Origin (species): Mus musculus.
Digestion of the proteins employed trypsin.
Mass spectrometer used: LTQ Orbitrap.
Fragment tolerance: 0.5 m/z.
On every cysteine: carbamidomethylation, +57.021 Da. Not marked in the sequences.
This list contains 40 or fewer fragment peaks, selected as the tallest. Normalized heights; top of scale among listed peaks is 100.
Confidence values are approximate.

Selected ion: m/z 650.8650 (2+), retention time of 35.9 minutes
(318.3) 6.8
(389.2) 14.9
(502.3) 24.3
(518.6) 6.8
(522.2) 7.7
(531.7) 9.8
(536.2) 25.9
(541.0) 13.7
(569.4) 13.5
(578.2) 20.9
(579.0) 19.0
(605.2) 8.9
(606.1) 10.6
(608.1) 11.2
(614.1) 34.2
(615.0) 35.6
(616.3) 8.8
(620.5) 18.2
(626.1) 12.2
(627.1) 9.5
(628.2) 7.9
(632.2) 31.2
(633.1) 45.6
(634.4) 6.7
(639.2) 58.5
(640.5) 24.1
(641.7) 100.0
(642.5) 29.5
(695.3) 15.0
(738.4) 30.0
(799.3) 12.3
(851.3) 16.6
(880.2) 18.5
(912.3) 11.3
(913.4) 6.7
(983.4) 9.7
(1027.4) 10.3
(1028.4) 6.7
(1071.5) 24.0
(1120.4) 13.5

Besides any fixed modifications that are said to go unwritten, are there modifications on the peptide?
Yes, the peptide bears a heavy SILAC label on R11.

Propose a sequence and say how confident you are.
YGTQLVHLAHR[+6.0201]
P(correct): 0.99

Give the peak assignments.
318.3 is y2 +HR[+6.0201], 389.2 is y3 +A, 502.3 is y4 +L, 639.2 is y5 +H, 738.4 is y6 +V, 851.3 is y7 +L, 541.0 is y9(2+) +TQ, 569.4 is y10(2+) +G, 799.3 is b7, 912.3 is b8 +L, 983.4 is b9 +A, 1120.4 is b10 +H, 634.4 is a6, 641.7 is precursor-H2O(2+), 913.4 is b8 M+1

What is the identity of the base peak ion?
The ion precursor-H2O(2+) gives the peak at m/z 641.7; it corresponds to the whole peptide after loss of water.